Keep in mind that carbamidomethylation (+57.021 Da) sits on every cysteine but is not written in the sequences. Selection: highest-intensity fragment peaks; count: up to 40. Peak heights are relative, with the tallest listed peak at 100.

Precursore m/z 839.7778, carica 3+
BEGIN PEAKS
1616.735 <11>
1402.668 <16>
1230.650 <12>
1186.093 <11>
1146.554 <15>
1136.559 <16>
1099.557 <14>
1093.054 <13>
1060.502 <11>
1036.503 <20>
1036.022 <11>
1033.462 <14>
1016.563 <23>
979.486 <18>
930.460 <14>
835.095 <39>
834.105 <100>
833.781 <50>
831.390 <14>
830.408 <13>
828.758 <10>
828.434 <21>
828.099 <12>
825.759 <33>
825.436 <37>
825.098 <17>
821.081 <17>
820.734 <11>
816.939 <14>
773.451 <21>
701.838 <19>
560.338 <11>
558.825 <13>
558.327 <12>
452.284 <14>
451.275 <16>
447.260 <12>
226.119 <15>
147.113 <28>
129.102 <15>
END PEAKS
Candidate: GTNILRDDTLSTDVDKNVLNSVK (99%)
Monoisotopic mass: 2516.3082 Da | Precursor mass error: +1.3 ppm | Share of listed intensity explained: 58% | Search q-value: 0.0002 | Source protein: Pre-mRNA-splicing factor cwf10 (cwf10, O94316) | Protein positions: 755-777 | Species: Schizosaccharomyces pombe | Measured neutral mass: 2516.312 Da | Residues the ladder does not order: G1-D8, T9-L10, S11-T12, N17-V18
Interpreted peaks: 834.105 -> precursor-NH3+++; 833.781 -> precursor-H2O+++; 147.113 -> y1; 1016.563 -> y9; 773.451 -> y7; 701.838 -> b13++; 979.486 -> b18++; 451.275 -> y8++; 1136.559 -> b21++; 1402.668 -> b13; 129.102 -> y1-H2O; 816.939 -> y15++; 1099.557 -> b10; 1093.054 -> b20++; 558.825 -> y10++ M+1; 447.260 -> y4; 558.327 -> y10++; 1230.650 -> y11; 1616.735 -> b15; 1186.093 -> b22++; 560.338 -> y5; 1036.022 -> b19++

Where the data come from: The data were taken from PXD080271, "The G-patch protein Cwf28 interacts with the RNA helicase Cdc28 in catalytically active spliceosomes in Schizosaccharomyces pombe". Taxon: Schizosaccharomyces pombe. Conditions of this sample: strain: h- cwf28-TAP::KanMX4; genotype: Cwf28 C-terminally TAP-tagged; material: tandem affinity purification eluate from cells; treatment: bait: Cwf28-TAP; medium: YE + 5S, 32 °C; extract: tandem affinity purification, tryptic digest. Protein digestion was performed with trypsin. Note that the data were acquired on LTQ Orbitrap Elite with HCD fragmentation.